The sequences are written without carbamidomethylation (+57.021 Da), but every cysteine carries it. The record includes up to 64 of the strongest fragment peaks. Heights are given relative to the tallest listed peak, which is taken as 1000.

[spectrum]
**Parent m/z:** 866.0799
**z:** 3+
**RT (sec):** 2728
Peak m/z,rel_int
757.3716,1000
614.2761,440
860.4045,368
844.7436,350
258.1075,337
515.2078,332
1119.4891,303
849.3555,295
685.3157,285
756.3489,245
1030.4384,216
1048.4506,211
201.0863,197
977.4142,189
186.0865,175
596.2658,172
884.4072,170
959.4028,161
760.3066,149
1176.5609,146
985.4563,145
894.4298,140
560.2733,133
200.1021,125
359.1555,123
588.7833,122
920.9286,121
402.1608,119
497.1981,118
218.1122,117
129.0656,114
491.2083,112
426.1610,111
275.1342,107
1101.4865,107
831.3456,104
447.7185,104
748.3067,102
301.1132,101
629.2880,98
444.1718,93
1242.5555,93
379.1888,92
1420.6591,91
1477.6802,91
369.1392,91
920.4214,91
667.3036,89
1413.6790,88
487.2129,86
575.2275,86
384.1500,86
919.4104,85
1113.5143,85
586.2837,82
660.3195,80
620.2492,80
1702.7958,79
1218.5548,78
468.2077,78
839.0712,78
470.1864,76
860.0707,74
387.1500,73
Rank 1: ETEEDRLM[Oxidation]TLSVGPQHPGSGHFR (probable)
Modifications: oxidation on M8
Precursor error: +1.6 ppm
Protein match: NADH-quinone oxidoreductase subunit D (nuoD, A0A060HPD0)
Position in protein: 21-43
Taxon: Nitrososphaera viennensis
Observed mass: 2595.218 Da
What each peak is: {"y7^2": 379.1888, "y8^2": 447.7185, "y10^2": 560.2733, "y11^2": 588.7833, "y6": 660.3195, "y7": 757.3716, "b6": 760.3066, "prec-CH4SO^3": 844.7436, "prec-H2O^3": 860.0707, "prec-NH3^3": 860.4045, "y8": 894.4298, "b16^2": 920.4214, "b16^2+i": 920.9286, "y11": 1176.5609, "b13-CH4SO": 1413.6790, "b12": 1420.6591, "b13": 1477.6802, "b15": 1702.7958}

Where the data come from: Organism of origin: Nitrososphaera viennensis EN76. Sample conditions: strain: EN76; material: membrane protein complex (ammonia monooxygenase band); treatment: DSSO cross-linking; medium: freshwater medium with ammonium chloride and pyruvate, continuous culture; extract: DDM membrane extract, BN-PAGE band 7. The peptides result from digestion with trypsin. MS instrument: Q Exactive HF | fragmentation: HCD.